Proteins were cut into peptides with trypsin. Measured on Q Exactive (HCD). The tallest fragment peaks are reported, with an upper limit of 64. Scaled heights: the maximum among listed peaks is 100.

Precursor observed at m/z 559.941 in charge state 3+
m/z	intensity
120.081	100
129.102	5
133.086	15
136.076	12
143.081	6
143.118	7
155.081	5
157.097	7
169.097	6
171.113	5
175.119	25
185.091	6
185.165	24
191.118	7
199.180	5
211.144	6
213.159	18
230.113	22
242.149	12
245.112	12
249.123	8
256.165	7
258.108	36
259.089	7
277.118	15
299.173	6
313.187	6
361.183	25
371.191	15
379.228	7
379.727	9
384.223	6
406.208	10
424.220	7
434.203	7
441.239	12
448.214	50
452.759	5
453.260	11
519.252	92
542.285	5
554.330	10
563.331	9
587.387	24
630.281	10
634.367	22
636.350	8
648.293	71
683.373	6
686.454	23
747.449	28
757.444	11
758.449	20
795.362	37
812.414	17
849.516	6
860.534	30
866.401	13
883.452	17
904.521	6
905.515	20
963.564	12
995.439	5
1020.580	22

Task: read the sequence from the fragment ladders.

Neutral mass 1676.801 Da (precursor m/z 559.941, 3+).

y series, read from the C-terminus, starting from water plus a proton (19.018):
y1 175.119: +156.101 = R
y ion 361.183: +186.064 = a gap, perhaps W, or A + D, or E + G
y ion 448.214: +87.031 = S
y ion 519.252: +71.038 = A
y ion 648.293: +129.041 = E
y ion 795.362: +147.069 = F
y ion 866.401: +71.039 = A
y ion 995.439: +129.038 = E
Delta mass, final y ion to intact peptide (MH+): 682.37 = a gap (residues unknown)

The b-ion series, read from the N-terminus, with a start of 1.007 (one proton):
b2 143.081: +142.074 = a gap consistent with A + A
b3 256.165: +113.084 = L/I
b4 384.223: +128.058 = Q
b6 554.330: +170.107 = a gap, perhaps A + V, or G + L/I
b7 683.373: +129.043 = E
b8 812.414: +129.041 = E
b9 883.452: +71.038 = A

These singly charged ions give only part of the sequence: [142.074]LQ[170.107]EEAFEAS[186.064]R. Each L may be isoleucine.

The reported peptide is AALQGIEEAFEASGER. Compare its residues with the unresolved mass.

- AA: calculated 142.074, observed 142.074
- GI: calculated 170.106, observed 170.107
- GE: calculated 186.064, observed 186.064
The peptide's calculated mass is 1676.801 Da.

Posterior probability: 99%
Explained peaks: immonium F at 120.081, b2 at 143.081, GI-CO internal at 143.118, GI internal at 171.113, y1 at 175.119, LQ internal at 242.149, FE-CO internal at 249.123, b3 at 256.165, FE internal at 277.118, LQG internal at 299.173, ALQ internal at 313.187, y3 at 361.183, b4 at 384.223, b5-NH3 at 424.220, y4 at 448.214, y5 at 519.252, b6 at 554.330, y6-H2O at 630.281, y6 at 648.293, b7 at 683.373, y7 at 795.362, b8 at 812.414, y8 at 866.401, b9 at 883.452, y9 at 995.439